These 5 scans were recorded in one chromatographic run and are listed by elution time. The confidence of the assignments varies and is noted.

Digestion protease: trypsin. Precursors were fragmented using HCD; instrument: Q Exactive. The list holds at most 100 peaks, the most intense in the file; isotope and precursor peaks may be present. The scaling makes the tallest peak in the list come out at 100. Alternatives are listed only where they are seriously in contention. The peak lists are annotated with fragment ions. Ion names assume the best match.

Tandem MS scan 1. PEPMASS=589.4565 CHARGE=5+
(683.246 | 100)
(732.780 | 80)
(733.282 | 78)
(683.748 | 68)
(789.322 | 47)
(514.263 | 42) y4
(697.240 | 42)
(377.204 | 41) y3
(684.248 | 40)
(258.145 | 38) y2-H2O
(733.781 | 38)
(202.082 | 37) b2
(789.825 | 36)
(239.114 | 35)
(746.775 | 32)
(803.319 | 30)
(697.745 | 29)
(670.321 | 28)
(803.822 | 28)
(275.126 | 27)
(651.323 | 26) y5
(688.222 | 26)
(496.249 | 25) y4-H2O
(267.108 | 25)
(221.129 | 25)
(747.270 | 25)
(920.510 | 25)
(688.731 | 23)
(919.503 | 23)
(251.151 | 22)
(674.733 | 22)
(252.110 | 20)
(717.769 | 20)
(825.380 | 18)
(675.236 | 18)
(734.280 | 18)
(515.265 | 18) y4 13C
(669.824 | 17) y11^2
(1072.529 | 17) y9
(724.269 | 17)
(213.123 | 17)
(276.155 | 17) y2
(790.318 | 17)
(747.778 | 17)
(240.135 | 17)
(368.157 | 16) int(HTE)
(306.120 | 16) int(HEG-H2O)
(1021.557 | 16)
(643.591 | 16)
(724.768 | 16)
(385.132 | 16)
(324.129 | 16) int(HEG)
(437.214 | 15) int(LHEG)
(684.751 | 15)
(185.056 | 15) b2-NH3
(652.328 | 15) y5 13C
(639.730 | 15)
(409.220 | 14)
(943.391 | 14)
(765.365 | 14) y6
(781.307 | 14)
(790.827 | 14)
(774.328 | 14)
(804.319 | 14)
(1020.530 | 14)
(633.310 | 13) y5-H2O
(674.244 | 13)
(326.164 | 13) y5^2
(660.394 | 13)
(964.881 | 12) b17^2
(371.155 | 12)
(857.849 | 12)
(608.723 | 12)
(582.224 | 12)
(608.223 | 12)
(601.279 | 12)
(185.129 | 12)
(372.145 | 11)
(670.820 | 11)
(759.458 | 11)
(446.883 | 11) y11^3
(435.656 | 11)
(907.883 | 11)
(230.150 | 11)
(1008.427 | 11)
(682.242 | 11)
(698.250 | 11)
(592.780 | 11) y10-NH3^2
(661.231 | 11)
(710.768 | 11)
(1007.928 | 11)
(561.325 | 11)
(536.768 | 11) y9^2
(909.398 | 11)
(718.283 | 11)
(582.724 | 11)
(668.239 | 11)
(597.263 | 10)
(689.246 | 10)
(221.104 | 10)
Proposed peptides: {"SNWEAGNTFTC(cam)SVLHEGLHNHHTEK plus a calcium ion in place of two protons (+37.947 Da), site not determined": "40%"}

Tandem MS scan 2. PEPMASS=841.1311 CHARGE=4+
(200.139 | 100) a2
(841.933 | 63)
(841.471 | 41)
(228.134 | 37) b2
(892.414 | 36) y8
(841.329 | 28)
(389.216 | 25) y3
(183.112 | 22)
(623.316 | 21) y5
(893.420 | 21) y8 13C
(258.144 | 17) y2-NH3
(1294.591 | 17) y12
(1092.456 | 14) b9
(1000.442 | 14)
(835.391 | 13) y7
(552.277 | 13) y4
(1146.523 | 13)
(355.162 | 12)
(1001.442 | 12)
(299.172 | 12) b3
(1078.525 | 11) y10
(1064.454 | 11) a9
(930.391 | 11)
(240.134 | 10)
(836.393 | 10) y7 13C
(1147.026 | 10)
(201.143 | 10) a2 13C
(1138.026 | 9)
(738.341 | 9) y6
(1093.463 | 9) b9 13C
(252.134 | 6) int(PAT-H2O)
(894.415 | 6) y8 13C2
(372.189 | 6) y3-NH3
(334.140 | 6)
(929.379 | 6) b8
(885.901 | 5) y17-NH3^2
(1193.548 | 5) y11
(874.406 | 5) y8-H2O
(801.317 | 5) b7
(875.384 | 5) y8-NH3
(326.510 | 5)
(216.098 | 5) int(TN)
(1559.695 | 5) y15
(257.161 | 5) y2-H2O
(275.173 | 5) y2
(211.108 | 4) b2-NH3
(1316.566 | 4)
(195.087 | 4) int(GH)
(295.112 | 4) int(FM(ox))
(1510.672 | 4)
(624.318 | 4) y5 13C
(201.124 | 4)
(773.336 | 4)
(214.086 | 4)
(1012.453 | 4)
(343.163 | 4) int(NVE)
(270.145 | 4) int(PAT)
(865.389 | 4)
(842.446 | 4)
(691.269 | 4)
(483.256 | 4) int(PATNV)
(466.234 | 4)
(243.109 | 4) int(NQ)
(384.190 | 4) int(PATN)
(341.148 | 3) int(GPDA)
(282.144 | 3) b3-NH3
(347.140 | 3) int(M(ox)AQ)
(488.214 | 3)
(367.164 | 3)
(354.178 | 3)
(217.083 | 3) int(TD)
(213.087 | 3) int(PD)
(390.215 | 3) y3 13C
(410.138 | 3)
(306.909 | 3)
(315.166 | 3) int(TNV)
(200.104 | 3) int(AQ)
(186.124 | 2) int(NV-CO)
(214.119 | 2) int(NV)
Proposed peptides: {"NLADFM(ox)AQYPATNVEVAGHTDSVGPDAYNQK and a sodium ion in place of a proton (+21.982 Da), position not fixed by the fragments": "90%"}

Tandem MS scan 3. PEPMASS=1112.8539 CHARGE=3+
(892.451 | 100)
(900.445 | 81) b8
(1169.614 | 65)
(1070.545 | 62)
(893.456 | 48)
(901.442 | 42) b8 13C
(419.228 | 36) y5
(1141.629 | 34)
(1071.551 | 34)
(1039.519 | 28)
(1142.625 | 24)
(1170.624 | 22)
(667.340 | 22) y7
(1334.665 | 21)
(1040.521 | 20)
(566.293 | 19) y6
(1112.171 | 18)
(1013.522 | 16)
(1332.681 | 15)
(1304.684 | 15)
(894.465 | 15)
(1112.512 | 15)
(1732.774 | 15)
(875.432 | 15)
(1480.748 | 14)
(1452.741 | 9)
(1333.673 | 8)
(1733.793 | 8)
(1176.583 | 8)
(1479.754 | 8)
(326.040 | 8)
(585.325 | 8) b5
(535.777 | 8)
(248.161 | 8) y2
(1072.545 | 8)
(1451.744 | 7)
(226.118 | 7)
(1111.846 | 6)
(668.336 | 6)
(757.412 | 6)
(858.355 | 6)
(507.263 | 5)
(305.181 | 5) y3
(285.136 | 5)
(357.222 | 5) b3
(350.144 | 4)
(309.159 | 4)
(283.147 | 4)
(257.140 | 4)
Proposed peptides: {"ISRVEAEDAATYYC(cam)QQWSNNPWTFGGGTK": "90%"}

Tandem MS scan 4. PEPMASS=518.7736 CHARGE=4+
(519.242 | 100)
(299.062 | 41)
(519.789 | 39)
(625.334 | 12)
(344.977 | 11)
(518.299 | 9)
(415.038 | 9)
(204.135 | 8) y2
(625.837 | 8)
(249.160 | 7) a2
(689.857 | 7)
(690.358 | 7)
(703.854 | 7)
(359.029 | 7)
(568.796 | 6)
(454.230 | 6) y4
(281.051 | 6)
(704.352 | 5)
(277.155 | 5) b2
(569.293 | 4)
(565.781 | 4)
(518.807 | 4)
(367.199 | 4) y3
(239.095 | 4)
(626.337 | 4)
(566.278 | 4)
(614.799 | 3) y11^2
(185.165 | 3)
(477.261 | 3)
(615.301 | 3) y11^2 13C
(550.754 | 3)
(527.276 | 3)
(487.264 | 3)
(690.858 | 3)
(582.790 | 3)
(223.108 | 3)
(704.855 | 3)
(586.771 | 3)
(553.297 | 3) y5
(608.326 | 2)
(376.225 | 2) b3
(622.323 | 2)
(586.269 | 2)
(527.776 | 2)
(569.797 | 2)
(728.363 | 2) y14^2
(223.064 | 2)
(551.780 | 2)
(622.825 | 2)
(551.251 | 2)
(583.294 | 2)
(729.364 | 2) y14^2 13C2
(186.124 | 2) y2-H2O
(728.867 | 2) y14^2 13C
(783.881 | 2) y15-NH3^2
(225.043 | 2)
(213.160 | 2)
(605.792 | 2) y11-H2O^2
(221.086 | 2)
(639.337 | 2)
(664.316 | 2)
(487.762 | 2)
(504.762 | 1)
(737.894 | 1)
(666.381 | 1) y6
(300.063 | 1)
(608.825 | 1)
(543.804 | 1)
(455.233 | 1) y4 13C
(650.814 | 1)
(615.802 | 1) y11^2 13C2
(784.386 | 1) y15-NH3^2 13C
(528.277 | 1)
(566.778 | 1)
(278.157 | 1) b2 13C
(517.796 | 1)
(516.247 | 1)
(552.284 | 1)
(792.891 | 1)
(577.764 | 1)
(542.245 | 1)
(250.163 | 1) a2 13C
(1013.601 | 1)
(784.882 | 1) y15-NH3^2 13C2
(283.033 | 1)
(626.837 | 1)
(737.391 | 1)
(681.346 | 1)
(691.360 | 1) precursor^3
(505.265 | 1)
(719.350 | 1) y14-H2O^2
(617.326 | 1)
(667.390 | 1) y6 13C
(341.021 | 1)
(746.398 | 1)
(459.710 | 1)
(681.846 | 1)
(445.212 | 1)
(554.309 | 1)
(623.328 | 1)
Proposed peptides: {"YLVLQGVAPGQLELVSYGK, carrying a calcium ion in place of two protons (+37.947 Da) at an undetermined site": "90%"}

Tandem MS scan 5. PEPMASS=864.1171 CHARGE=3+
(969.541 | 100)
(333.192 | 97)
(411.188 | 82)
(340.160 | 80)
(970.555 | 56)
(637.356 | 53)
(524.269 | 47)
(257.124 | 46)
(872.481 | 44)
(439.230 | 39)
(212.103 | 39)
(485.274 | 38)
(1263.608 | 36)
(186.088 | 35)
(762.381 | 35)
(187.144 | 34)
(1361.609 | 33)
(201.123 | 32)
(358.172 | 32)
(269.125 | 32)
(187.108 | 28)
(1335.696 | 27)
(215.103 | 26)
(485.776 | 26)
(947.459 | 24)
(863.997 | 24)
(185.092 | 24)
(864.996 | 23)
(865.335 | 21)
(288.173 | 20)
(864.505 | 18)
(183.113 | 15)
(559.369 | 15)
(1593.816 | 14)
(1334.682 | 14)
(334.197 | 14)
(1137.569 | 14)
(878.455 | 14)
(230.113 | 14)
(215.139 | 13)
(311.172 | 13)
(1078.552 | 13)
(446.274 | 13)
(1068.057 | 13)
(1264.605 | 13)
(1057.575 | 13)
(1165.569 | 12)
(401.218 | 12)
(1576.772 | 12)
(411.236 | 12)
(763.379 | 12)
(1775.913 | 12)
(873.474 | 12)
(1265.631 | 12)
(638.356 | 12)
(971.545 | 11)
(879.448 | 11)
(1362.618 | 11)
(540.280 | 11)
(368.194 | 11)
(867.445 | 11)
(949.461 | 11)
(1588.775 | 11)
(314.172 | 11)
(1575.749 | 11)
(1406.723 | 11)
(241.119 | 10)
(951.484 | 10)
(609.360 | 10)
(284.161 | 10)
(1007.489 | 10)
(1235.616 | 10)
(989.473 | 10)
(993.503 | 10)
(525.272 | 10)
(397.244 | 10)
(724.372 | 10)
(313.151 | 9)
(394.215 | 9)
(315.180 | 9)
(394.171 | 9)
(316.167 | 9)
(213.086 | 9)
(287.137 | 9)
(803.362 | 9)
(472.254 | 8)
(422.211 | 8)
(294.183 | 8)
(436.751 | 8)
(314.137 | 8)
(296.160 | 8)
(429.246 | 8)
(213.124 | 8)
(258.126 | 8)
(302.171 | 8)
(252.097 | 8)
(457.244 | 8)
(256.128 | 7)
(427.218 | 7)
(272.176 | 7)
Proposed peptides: none found